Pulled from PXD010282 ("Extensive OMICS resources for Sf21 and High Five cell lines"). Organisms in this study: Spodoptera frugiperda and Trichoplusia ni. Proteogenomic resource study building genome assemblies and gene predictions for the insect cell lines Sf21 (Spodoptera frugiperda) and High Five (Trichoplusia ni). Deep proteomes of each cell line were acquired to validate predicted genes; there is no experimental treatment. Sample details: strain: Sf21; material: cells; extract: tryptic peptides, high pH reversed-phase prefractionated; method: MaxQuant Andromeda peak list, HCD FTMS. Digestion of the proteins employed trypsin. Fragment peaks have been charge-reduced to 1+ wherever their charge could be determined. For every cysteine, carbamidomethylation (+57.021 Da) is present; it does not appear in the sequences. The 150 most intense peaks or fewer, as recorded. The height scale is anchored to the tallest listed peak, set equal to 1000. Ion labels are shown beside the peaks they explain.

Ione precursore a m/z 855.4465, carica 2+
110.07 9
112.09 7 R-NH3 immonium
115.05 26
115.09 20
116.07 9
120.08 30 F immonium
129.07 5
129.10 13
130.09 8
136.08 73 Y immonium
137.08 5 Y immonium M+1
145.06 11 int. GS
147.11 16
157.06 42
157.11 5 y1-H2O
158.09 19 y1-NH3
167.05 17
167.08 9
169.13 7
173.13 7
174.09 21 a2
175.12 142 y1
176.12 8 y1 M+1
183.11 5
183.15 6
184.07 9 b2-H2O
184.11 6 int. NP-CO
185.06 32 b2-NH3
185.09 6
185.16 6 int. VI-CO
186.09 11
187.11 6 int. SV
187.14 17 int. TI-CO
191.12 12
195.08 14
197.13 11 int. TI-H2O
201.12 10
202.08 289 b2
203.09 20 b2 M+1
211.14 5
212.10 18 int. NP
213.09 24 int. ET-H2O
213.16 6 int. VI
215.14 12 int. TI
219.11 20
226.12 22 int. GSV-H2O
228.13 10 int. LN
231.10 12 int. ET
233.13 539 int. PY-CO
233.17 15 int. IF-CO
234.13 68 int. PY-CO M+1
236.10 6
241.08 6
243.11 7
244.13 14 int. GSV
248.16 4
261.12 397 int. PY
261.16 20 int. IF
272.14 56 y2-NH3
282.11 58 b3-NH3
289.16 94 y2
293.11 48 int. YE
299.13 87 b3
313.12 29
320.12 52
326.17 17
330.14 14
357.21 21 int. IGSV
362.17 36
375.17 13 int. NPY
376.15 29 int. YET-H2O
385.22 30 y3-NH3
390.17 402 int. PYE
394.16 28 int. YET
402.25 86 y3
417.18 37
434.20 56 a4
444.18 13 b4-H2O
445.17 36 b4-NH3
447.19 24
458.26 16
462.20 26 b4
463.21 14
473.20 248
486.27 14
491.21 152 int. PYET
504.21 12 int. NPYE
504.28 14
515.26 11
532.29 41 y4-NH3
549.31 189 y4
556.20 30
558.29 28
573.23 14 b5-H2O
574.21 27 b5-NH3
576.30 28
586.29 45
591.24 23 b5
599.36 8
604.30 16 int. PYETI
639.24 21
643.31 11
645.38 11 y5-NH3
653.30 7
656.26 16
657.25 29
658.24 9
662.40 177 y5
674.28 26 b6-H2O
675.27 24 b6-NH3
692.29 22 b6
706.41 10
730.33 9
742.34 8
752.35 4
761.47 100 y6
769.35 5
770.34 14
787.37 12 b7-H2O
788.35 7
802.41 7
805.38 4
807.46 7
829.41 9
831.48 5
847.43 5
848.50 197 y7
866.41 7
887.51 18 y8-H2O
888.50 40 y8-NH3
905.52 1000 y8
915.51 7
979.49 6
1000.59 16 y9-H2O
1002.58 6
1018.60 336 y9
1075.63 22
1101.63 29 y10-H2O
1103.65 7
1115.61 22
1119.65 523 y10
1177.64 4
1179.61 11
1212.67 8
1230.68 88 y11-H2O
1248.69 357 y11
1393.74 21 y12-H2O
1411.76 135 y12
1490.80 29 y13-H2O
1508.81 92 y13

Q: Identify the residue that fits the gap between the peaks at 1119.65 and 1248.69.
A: gap=129.04; residue=glutamate (E); residue mass=129.04

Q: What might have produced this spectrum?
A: SNPYETIGSVIFLNR
How sure: near certain

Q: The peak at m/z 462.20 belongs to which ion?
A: m/z 462.20, ion b4, the first 4 residues (SNPY), charge 1+.

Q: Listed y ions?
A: y1, y2, y3, y4, y5, y6, y7, y8, y9, y10, y11, y12 and y13.

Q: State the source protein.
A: Cap-specific mRNA (nucleoside-2'-O-)-methyltransferase 1 (SFRICE_006171, A0A2H1V3E2, Spodoptera frugiperda), residues 282 to 296; number of other genes with the same peptide: 1.